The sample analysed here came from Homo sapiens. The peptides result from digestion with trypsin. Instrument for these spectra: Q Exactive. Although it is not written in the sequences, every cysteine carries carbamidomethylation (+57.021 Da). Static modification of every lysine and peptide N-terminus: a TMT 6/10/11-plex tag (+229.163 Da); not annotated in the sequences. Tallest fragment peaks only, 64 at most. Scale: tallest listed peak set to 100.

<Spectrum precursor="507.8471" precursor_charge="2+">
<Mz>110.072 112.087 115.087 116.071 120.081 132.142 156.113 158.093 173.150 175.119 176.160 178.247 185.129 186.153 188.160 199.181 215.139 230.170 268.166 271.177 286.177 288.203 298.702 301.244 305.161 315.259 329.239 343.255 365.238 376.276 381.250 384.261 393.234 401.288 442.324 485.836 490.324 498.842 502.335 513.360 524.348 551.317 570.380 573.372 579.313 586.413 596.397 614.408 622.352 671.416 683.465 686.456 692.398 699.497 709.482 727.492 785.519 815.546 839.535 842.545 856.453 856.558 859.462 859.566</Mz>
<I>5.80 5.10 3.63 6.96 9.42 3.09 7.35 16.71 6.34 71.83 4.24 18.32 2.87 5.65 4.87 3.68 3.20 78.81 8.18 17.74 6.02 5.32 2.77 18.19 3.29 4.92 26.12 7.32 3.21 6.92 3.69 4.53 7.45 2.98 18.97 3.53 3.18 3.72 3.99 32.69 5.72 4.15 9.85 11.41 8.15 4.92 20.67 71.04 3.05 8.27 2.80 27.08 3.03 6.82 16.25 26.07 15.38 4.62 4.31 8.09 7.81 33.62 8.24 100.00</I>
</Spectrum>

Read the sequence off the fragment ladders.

With m/z 507.8471 and charge 2+, the precursor has a neutral mass of 1013.680 Da.

y series, read from the C-terminus, starting from water plus a proton (19.018):
y1 175.119: +156.101 = R
y2 288.203: +113.084 = L/I
y3 401.288: +113.085 = L/I
y4 502.335: +101.047 = T
y5 573.372: +71.037 = A
y6 686.456: +113.084 = L/I
From the last y ion up to MH+: 328.23 = V with the terminal +229.16

Here is the b series, read from the N-terminus and starting from a proton (1.007):
b1 329.239: +328.232 = V with the terminal +229.16
b2 442.324: +113.085 = L/I
b3 513.360: +71.036 = A
b4 614.408: +101.048 = T
b5 727.492: +113.084 = L/I
Mass difference, last b ion to MH+ minus H2O: 269.18 = a gap that could be L/I + R

The peptide comes out as VIATLLR, calculated mass 1013.680 Da. The masses do not tell L from I, so that choice is not read from the ladders.

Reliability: very high
Peak labels: [(112.087, "imm R-17"), (158.093, "y1-17"), (175.119, "y1"), (185.129, "internal-IA"), (215.139, "internal-TL"), (230.170, "cleaved tag"), (268.166, "internal-IAT-18"), (271.177, "y2-17"), (286.177, "internal-IAT"), (288.203, "y2"), (301.244, "a1"), (329.239, "b1"), (384.261, "y3-17"), (401.288, "y3"), (442.324, "b2"), (498.842, "parent-18(2+)"), (502.335, "y4"), (513.360, "b3"), (573.372, "y5"), (586.413, "a4"), (596.397, "b4-18"), (614.408, "b4"), (686.456, "y6"), (699.497, "a5"), (709.482, "b5-18"), (727.492, "b5")]